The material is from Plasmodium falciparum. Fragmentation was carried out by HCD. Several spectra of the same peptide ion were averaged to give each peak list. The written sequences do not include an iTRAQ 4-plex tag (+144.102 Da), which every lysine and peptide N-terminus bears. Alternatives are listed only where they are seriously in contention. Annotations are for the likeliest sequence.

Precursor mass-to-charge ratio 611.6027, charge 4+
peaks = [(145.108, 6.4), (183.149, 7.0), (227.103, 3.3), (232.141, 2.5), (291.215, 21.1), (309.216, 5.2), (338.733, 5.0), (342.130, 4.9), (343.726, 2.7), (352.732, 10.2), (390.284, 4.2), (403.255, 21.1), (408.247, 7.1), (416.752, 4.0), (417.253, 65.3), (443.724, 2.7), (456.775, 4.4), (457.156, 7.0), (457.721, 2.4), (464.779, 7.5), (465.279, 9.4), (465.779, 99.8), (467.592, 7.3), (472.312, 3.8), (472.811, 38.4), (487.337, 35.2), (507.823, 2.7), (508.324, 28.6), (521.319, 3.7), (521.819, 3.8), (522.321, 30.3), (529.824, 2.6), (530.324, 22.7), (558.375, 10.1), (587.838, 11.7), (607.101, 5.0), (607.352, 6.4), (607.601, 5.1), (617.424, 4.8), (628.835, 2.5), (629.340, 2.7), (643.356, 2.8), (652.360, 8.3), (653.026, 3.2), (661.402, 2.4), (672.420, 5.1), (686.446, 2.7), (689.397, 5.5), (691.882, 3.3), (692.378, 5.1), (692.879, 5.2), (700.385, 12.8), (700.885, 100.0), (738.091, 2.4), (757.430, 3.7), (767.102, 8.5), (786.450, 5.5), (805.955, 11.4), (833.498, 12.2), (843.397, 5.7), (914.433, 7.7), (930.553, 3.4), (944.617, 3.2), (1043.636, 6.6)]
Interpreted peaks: y(1) +K 291.22, y(2) +V 390.28, y(3) +P 487.34, y(4) +A 558.38, y(5) +N 672.42, y(6) +K 944.62, y(6)++ 472.81, y(7)++ +D 530.32, y(8)++ +D 587.84, y(9)++ +E 652.36, y(10)++ +P 700.89, y(10)+++ 467.59, y(11)++ +I 757.43, y(12)++ +P 805.96, y(16)+++ 738.09, b(1) +S 232.14, b(3) +LK 617.42, b(3)++ 309.22, b(4)++ +S 352.73, b(5) +E 833.50, b(5)++ 417.25, b(6) +P 930.55, b(6)++ 465.78, b(7) +I 1043.64, b(7)++ 522.32, b(10)++ +PED 692.88, b(14)+++ 653.03, y(7)-H2O++ 521.32, y(9)-H2O++ 643.36, y(10)-H2O++ 691.88, y(10)-NH3++ 692.38, b(4)-H2O 686.45, b(4)-H2O++ 343.73, b(5)-H2O++ 408.25, b(6)-H2O++ 456.78, parent-H2O++++ 607.10, parent-NH3++++ 607.35, int(EP) 227.10, int(PED) 342.13, int(PEDD) 457.16, int(PEDDKN) 843.40, tag ion 145.11, y(7)-H2O++ iso1 521.82, parent-NH3++++ iso1 607.60
Call: SLKSEPIPEDDKNAPVK, confident
Modifications: only the fixed ones
Molecular formula: C97[13C]12H183N25[15N]4O33
Share of listed intensity explained: 81%